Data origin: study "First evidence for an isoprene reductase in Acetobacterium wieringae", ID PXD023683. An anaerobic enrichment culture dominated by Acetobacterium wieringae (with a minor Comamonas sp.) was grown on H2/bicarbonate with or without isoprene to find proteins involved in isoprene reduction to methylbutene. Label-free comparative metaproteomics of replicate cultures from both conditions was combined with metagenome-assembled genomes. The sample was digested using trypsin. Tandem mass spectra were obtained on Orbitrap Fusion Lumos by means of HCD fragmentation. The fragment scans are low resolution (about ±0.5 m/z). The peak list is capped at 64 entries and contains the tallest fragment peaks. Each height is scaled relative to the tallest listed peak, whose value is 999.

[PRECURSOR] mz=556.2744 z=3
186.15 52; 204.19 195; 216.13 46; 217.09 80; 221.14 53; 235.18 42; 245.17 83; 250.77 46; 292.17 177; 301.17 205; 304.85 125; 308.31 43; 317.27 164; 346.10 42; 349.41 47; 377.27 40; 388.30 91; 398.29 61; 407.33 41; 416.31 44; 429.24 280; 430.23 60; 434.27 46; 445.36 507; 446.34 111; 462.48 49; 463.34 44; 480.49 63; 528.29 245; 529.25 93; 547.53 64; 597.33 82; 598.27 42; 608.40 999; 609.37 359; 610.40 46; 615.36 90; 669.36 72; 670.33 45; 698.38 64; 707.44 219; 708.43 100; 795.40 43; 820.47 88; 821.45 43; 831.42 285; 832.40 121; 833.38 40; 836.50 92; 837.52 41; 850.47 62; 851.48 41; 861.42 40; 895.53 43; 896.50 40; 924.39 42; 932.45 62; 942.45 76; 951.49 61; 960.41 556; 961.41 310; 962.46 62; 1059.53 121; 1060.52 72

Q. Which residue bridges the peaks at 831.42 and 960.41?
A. Delta = 128.99; match: glutamate (E) (residue mass 129.04).

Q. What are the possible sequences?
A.
#1 YHQVSTDEVYGALGK: 0.99

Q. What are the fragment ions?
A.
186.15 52 y2-H2O; 204.19 195 y2; 216.13 46 ?; 217.09 80 ?; 221.14 53 ?; 235.18 42 ?; 245.17 83 ?; 250.77 46 ?; 292.17 177 ?; 301.17 205 b2; 304.85 125 y6^2; 308.31 43 b5^2; 317.27 164 y3; 346.10 42 ?; 349.41 47 ?; 377.27 40 ?; 388.30 91 y4; 398.29 61 ?; 407.33 41 ?; 416.31 44 b7^2; 429.24 280 b3; 430.23 60 b3 13C; 434.27 46 ?; 445.36 507 y5; 446.34 111 y5 13C; 462.48 49 ?; 463.34 44 ?; 480.49 63 ?; 528.29 245 b4; 529.25 93 b4 13C; 547.53 64 ?; 597.33 82 b5-H2O; 598.27 42 ?; 608.40 999 y6; 609.37 359 y6 13C; 610.40 46 ?; 615.36 90 b5; 669.36 72 ?; 670.33 45 ?; 698.38 64 b6-H2O; 707.44 219 y7; 708.43 100 y7 13C; 795.40 43 ?; 820.47 88 ?; 821.45 43 ?; 831.42 285 b7; 832.40 121 b7 13C; 833.38 40 ?; 836.50 92 y8; 837.52 41 y8 13C; 850.47 62 ?; 851.48 41 ?; 861.42 40 ?; 895.53 43 ?; 896.50 40 ?; 924.39 42 ?; 932.45 62 ?; 942.45 76 b8-H2O; 951.49 61 y9; 960.41 556 b8; 961.41 310 b8 13C; 962.46 62 ?; 1059.53 121 b9; 1060.52 72 b9 13C